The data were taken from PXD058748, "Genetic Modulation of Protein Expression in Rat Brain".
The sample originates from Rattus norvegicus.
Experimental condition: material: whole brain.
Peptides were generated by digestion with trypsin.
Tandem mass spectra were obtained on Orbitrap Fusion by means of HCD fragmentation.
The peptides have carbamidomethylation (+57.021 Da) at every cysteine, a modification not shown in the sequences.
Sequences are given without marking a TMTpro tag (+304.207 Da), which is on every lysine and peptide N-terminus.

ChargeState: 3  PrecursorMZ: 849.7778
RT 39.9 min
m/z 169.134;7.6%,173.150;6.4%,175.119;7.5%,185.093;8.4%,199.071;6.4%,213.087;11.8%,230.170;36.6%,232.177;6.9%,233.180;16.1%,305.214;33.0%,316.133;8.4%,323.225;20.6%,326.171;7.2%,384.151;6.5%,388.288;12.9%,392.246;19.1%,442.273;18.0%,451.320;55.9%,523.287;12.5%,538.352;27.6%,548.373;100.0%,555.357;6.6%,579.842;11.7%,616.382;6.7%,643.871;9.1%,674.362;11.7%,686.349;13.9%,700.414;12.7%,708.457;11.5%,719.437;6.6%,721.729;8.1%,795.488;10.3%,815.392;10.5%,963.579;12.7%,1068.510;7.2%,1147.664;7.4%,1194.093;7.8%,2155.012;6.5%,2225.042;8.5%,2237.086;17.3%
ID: SMYENRPMSPSPASGLSK
Estimated probability: 0.99
PTMs: only the fixed ones
Theoretical neutral mass: 2546.3118 Da
Backbone bonds with an ion: 10 of 17
Organism: Rattus norvegicus
Precursor neutral mass: 2546.312 Da
Order not shown by the fragments: N5-S9, P10-S11, P12-A13, G15-L16
Annotation:
m/z 169.134;7.6% = n/a,173.150;6.4% = n/a,175.119;7.5% = n/a,185.093;8.4% = n/a,199.071;6.4% = n/a,213.087;11.8% = n/a,230.170;36.6% = n/a,232.177;6.9% = n/a,233.180;16.1% = n/a,305.214;33.0% = intact tag,316.133;8.4% = internal-PMS,323.225;20.6% = n/a,326.171;7.2% = n/a,384.151;6.5% = n/a,388.288;12.9% = n/a,392.246;19.1% = b1,442.273;18.0% = n/a,451.320;55.9% = y1,523.287;12.5% = b2,538.352;27.6% = y2,548.373;100.0% = n/a,555.357;6.6% = n/a,579.842;11.7% = n/a,616.382;6.7% = n/a,643.871;9.1% = n/a,674.362;11.7% = y11-H2O++,686.349;13.9% = b3,700.414;12.7% = n/a,708.457;11.5% = y4,719.437;6.6% = n/a,721.729;8.1% = n/a,795.488;10.3% = y5,815.392;10.5% = b4,963.579;12.7% = y7,1068.510;7.2% = b6-NH3,1147.664;7.4% = y9,1194.093;7.8% = n/a,2155.012;6.5% = n/a,2225.042;8.5% = n/a,2237.086;17.3% = n/a